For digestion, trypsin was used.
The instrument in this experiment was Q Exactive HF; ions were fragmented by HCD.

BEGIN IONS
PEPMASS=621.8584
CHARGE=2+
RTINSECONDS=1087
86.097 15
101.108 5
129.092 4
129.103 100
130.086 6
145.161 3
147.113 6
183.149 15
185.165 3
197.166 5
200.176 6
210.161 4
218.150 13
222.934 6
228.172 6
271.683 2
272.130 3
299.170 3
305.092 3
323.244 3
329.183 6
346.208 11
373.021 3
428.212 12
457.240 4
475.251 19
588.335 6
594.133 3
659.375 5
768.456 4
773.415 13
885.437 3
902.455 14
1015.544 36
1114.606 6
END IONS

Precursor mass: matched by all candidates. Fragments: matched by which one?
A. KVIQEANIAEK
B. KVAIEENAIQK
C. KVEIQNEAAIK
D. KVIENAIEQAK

Answer: D
Per candidate, the matched b and y ions number 5 for A, 4 for B, 5 for C and 12 for D.

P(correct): 0.99
Fragment annotation: 86.097 is L/I immonium, 101.108 is a1, 129.103 is y1-H2O, 130.086 is y1-NH3, 147.113 is y1, 200.176 is a2, 210.161 is b2-H2O, 218.150 is y2, 228.172 is b2, 299.170 is NAI internal, 323.244 is b3-H2O, 329.183 is y3-NH3, 346.208 is y3, 428.212 is IENA internal, 457.240 is y4-H2O, 475.251 is y4, 588.335 is y5, 659.375 is y6, 768.456 is b7, 773.415 is y7, 885.437 is y8-NH3, 902.455 is y8, 1015.544 is y9, 1114.606 is y10